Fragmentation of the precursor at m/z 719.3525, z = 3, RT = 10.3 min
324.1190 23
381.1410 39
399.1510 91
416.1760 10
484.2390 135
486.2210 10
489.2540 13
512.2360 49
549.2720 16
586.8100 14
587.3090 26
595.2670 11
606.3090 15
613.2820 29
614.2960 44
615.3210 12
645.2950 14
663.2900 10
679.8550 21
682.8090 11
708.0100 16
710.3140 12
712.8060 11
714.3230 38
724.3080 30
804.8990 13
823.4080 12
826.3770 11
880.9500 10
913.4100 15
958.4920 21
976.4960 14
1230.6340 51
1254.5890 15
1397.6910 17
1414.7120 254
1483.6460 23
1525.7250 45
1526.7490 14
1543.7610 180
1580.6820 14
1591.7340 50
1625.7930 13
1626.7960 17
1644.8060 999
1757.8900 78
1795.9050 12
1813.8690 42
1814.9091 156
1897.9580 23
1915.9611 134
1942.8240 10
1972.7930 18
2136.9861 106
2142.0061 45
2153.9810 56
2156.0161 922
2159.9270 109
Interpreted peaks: 976.4960: y8; 586.8100: y10++; 615.3210: y11++; 1414.7120: y13; 1543.7610: y14; 1644.8060: y15; 1757.8900: y16; 1814.9091: y17; 1915.9611: y18; 958.4920: y18++; 399.1510: b4; 512.2360: b5; 613.2820: b6; 1397.6910: y13-NH3; 1626.7960: y15-H2O; 1897.9580: y18-H2O; 324.1190: b3-H2O; 381.1410: b4-H2O; 595.2670: b6-H2O; 724.3080: b7-H2O; 484.2390: a5; 416.1760: internal-TEGQ
Candidates: {"[Gln->pyro-Glu]-QETGITEGQGPVGEEEEKKK": "very likely, 90%"}
Precursor mass error: +3.5 ppm
Residues the ladder does not order: Q1-E2, G8-Q9, P11-V12, G13-K20

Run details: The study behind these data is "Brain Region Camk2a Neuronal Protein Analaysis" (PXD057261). Source species: Mus musculus. Recorded for this sample: extract: BONCAT-labelled protein enrichment (DBCO beads). Peptides were generated by digestion with trypsin. Recorded on timsTOF Pro.